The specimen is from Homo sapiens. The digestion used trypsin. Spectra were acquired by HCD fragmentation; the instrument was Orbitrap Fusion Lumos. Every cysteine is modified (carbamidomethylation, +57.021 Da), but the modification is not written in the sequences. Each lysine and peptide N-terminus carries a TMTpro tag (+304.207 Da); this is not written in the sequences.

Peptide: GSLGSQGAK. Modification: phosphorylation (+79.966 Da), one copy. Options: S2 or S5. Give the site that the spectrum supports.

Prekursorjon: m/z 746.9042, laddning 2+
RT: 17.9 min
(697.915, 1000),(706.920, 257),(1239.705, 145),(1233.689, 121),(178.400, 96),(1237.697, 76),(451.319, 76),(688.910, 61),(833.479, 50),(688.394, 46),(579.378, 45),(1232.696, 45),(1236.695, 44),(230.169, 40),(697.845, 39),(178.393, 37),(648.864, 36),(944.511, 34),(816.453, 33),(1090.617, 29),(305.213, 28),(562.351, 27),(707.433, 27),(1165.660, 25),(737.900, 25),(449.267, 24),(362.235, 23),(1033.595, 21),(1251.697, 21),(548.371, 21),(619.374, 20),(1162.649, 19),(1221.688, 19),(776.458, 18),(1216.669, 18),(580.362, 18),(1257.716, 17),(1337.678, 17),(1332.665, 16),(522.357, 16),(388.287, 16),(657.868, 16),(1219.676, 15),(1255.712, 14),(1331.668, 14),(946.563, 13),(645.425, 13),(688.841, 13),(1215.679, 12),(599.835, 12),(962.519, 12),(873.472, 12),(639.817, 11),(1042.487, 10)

The site is S5, that is, GSLGS(ph)QGAK. S5, not S2, is consistent with b2 at 449.267 and b4 at 619.374.

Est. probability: 0.99
Fragment ions: {"451.319": "y1", "522.357": "y2", "579.378": "y3", "707.433": "y4", "362.235": "b1", "449.267": "b2", "562.351": "b3", "619.374": "b4", "1042.487": "b8", "776.458": "y5-H3PO4", "833.479": "y6-H3PO4", "946.563": "y7-H3PO4", "1033.595": "y8-H3PO4", "688.394": "b5-H3PO4", "816.453": "b6-H3PO4", "873.472": "b7-H3PO4", "944.511": "b8-H3PO4", "697.915": "precursor-H3PO4++", "737.900": "precursor-H2O++", "305.213": "whole tag"}